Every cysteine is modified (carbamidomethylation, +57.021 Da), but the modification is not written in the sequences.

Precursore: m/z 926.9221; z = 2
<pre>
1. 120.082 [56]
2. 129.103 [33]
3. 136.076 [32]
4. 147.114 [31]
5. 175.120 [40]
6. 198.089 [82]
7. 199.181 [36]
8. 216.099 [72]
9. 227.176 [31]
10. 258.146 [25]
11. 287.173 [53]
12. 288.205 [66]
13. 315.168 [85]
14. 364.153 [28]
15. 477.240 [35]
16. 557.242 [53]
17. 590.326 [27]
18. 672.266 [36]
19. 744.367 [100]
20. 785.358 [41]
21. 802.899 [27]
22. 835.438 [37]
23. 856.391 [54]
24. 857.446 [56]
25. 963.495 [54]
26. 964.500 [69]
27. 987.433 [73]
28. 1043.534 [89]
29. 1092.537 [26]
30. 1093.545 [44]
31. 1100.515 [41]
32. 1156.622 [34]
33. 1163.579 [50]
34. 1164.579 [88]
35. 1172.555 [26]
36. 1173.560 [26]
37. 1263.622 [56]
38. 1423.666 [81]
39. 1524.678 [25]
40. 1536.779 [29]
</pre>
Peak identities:
| m/z | ion |
|---|---|
| 147.11 | y1 |
| 557.24 | y4 |
| 672.27 | y5 |
| 785.36 | y6 |
| 856.39 | y7 |
| 987.43 | y8 |
| 1100.52 | y9 |
| 1524.68 | y12 |
| 129.10 | y1-H2O |
| 1163.58 | b10-H2O |
| 136.08 | immonium Y |
Candidates, best first:
- LSQTCYLMALDSCYK (0.99)
Calculated monoisotopic mass: 1851.8205 Da
Bond coverage: 8 of 14
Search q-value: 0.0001
Stretches of unproven order: L1-Q3, T4-Y6, S12-Y14

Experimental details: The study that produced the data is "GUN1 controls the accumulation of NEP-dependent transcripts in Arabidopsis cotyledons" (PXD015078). The sample is from Arabidopsis thaliana. Experimental condition: strain: Col-0; genotype: wild type; material: seedlings (cotyledons); treatment: lincomycin; time: 6 days after sowing; extract: soluble protein fraction. Proteins were cut into peptides with trypsin. Source instrument: Q Exactive.